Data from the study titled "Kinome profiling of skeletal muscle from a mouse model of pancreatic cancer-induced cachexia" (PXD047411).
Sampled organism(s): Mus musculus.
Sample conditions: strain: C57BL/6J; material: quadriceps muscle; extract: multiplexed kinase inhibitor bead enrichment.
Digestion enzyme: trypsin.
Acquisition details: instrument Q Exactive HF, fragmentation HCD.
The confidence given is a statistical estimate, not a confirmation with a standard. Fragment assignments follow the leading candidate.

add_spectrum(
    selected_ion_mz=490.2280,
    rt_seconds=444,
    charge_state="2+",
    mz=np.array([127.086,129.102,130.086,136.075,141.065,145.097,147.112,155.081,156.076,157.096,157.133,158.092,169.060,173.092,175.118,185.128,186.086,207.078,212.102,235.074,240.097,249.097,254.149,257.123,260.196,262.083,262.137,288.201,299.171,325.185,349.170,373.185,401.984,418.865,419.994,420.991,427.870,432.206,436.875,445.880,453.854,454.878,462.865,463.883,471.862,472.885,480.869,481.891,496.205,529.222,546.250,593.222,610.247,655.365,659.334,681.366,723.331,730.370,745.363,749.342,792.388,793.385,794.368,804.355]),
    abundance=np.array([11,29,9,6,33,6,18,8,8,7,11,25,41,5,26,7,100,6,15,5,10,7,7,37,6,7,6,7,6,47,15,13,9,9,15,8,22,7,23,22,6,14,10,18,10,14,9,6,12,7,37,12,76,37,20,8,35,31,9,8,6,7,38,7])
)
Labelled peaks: 147.112 -> y1 +K | 262.137 -> y2 +D | 349.170 -> y3 +S | 496.205 -> y4 +M[Oxidation] | 610.247 -> y5 +N | 723.331 -> y6 +I | 794.368 -> y7 +A | 186.086 -> b2 +AN | 257.123 -> b3 +A | 129.102 -> y1-H2O | 130.086 -> y1-NH3 | 432.206 -> y4-CH4SO | 546.250 -> y5-CH4SO | 593.222 -> y5-NH3 | 659.334 -> y6-CH4SO | 730.370 -> y7-CH4SO | 169.060 -> b2-NH3 | 240.097 -> b3-NH3 | 158.092 -> a2 | 299.171 -> int(NAI)
Candidate peptides:
* ANAINM[Oxidation]SDK	0.99
PTMs: oxidation on M6 | Molecular formula: C38H66N12O16S | Monoisotopic mass: 978.4440 Da | Precursor mass error: -2.7 ppm | Cleavages seen: 7 of 8 | Source protein: Nebulin (Neb, A0A571BF58) | Location: 2013-2021 | Organism: Mus musculus